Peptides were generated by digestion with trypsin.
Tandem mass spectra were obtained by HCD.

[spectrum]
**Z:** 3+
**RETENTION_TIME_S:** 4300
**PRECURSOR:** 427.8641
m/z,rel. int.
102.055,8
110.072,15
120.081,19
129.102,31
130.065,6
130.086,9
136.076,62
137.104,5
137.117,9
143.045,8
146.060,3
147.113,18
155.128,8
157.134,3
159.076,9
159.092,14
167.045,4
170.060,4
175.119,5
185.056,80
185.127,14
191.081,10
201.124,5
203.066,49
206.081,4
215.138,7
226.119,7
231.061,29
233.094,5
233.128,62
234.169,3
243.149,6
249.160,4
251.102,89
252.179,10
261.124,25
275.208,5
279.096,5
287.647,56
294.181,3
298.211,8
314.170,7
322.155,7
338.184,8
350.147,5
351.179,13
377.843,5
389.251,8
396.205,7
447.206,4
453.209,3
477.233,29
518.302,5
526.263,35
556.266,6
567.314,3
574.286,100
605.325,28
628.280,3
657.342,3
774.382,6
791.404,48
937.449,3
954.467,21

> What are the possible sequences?
DDPYWSENKK
Confidence in the match: 99%

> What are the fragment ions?
147.113 y1, 275.208 y2, 389.251 y3, 605.325 y5, 791.404 y6, 396.205 y6^2+, 954.467 y7, 526.263 y8^2+, 351.179 y8^3+, 231.061 b2, 129.102 y1-18, 130.086 y1-17, 774.382 y6-17, 937.449 y7-17, 203.066 a2, 447.206 internal PYW, 102.055 immonium E, 136.076 immonium Y, 159.092 immonium W